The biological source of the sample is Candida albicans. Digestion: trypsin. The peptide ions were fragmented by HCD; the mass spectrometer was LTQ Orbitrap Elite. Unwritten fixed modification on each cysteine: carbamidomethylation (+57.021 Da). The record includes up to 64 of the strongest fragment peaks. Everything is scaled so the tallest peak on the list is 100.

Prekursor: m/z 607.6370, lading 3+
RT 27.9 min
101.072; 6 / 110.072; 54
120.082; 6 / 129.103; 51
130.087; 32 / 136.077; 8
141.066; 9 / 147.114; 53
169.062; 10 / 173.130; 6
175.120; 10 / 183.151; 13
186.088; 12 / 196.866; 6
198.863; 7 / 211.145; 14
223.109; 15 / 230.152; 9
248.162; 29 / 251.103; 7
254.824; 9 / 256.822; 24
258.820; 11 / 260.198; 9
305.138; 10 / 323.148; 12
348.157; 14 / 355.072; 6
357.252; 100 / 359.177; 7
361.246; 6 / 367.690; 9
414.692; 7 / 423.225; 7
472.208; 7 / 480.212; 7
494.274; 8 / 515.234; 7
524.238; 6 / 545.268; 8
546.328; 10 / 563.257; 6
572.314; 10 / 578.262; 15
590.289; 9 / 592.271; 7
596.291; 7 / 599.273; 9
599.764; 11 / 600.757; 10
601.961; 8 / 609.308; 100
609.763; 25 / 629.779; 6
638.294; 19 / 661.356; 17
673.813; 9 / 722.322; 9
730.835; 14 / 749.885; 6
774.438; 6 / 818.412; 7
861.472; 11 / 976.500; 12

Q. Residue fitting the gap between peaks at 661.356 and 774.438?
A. The spacing comes out at 113.082. That corresponds to leucine or isoleucine (L/I), residue mass 113.084.

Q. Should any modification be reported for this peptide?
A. No reportable modification.

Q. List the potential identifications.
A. ANHKEHQDSIDANLTK
Posterior probability: 99%

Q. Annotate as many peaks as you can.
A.
147.114  y(1)
248.162  y(2)
361.246  y(3)
546.328  y(5)
661.356  y(6)
774.438  y(7)
861.472  y(8)
976.500  y(9)
749.885  y(13)++
818.412  y(14)++
186.088  b(2)
323.148  b(3)
359.177  b(6)++
524.238  b(9)++
638.294  b(11)++
673.813  b(12)++
730.835  b(13)++
129.103  y(1)-H2O
130.087  y(1)-NH3
230.152  y(2)-H2O
169.062  b(2)-NH3
305.138  b(3)-H2O
563.257  b(5)-NH3
414.692  b(7)-NH3++
472.208  b(8)-NH3++
515.234  b(9)-H2O++
629.779  b(11)-NH3++
722.322  b(13)-NH3++
601.961  prec-NH3+++
101.072  Q immonium
110.072  H immonium

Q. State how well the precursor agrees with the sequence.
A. The calculated m/z is 607.6344, so the error is +4.3 ppm.